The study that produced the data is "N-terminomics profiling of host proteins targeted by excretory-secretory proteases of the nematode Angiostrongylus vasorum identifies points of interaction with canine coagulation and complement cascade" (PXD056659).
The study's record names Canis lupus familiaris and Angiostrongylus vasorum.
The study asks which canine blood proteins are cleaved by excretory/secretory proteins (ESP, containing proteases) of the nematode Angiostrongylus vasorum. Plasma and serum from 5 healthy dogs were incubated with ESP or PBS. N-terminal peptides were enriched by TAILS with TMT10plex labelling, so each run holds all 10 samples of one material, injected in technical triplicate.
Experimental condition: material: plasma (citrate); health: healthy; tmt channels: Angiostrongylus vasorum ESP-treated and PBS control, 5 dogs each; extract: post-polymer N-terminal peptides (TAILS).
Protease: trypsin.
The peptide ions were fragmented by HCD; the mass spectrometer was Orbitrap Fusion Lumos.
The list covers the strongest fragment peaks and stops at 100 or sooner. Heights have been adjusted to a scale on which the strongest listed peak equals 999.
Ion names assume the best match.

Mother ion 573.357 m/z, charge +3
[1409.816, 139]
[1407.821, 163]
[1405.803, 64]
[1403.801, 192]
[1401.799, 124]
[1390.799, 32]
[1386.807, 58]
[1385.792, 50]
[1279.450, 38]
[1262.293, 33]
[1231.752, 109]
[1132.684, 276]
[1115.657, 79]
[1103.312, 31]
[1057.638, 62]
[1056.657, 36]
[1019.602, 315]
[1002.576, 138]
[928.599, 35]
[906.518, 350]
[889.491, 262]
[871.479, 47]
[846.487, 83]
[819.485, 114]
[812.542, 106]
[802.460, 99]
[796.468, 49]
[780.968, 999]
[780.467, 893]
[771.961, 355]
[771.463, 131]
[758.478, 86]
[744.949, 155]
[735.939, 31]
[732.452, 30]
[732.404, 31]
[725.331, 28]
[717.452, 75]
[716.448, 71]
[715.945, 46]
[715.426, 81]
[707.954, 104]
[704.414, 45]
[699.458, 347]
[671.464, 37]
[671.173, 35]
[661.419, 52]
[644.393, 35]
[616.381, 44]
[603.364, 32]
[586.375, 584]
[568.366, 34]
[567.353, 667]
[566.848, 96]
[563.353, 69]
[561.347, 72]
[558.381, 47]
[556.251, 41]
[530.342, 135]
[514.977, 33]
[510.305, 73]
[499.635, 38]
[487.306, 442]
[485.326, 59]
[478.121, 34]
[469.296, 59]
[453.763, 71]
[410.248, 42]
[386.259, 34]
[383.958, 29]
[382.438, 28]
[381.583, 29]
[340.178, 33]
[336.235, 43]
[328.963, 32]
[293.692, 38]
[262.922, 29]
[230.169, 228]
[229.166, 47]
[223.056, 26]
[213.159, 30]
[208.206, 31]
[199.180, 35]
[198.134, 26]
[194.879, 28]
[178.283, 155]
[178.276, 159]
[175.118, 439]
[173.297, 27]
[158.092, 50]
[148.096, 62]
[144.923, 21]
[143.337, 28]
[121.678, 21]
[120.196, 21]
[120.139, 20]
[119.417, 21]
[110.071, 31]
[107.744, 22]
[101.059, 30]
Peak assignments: 158.092 (y1-NH3); 175.118 (y1); 213.159 (internal VL); 230.169 (whole tag); 293.692 (b3²⁺); 410.248 (y5²⁺); 453.763 (y6²⁺); 469.296 (b2-H2O); 487.306 (b2); 510.305 (y7²⁺); 530.342 (y10³⁺); 558.381 (a3); 566.848 (y8²⁺); 567.353 (p-H2O³⁺); 568.366 (b3-H2O); 586.375 (b3); 603.364 (internal SSAK(tmt)); 616.381 (y9²⁺); 644.393 (y3-NH3); 661.419 (y3); 671.464 (a4); 699.458 (b4); 707.954 (b9²⁺); 715.426 (y4-NH3); 732.452 (y4); 802.460 (y5-NH3); 812.542 (b5); 819.485 (y5); 889.491 (y6-NH3); 906.518 (y6); 1002.576 (y7-NH3); 1019.602 (y7); 1057.638 (b8); 1115.657 (y8-NH3); 1132.684 (y8); 1231.752 (y9)
Top candidate: EK(tmt)VLLSSAK(tmt)ER
Est. probability: 99%
Formula: C70[13C]8H138N18[15N]2O22
Share of listed intensity explained: 51%
Backbone bonds with an ion: 10 of 10
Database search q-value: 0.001
Protein match: Albumin (ALB, P49822)
Observed mass: 1717.049 Da